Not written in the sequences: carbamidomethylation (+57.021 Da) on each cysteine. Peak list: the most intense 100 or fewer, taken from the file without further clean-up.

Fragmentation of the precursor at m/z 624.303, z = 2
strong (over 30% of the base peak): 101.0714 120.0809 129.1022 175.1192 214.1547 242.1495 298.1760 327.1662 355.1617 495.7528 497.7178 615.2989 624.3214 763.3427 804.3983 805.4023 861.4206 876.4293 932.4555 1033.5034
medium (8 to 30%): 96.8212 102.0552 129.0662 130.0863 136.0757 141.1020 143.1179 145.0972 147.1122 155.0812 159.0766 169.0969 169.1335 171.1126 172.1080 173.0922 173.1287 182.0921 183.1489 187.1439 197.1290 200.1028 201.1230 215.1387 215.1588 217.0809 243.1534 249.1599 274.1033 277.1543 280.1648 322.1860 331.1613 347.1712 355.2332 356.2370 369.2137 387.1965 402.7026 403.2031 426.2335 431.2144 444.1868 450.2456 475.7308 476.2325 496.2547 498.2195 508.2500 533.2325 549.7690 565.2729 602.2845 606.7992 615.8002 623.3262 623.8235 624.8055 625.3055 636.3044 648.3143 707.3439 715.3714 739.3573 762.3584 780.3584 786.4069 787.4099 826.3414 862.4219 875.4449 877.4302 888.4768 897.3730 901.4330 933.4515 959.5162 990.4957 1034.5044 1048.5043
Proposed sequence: QAFN(+0.98)AINTPDR
How sure: probable, 90%
Runners-up: n/a
Molecular formula: C53H82N16O19
Intensity explained: 18%
Bonds covered: 7 of 10
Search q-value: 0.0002
Stretches of unproven order: Q1-A2, N7-T8, P9-D10
Annotation:
ion	m/z
y1	175.1192
y3	387.1965
y5	602.2845
y6	715.3714
y7	786.4069
y8	901.4330
y9	1048.5043
b2	200.1028
b3	347.1712
b5	533.2325
b2-H2O	182.0921
b4-H2O	444.1868
a1	101.0714
a2	172.1080
precursor-H2O²⁺	615.2989
int(INTP)	426.2335
F immonium	120.0809
precursor-H2O²⁺+i	615.8002
y7+i	787.4099

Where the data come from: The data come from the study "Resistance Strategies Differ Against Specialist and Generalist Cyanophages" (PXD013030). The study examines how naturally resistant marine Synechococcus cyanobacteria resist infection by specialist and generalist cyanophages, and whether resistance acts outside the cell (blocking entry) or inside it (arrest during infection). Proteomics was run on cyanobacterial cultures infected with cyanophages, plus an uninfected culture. The sample: organism: Synechococcus; treatment: cyanophage infection. Enzyme: trypsin. Spectra from Q Exactive, fragmentation method HCD.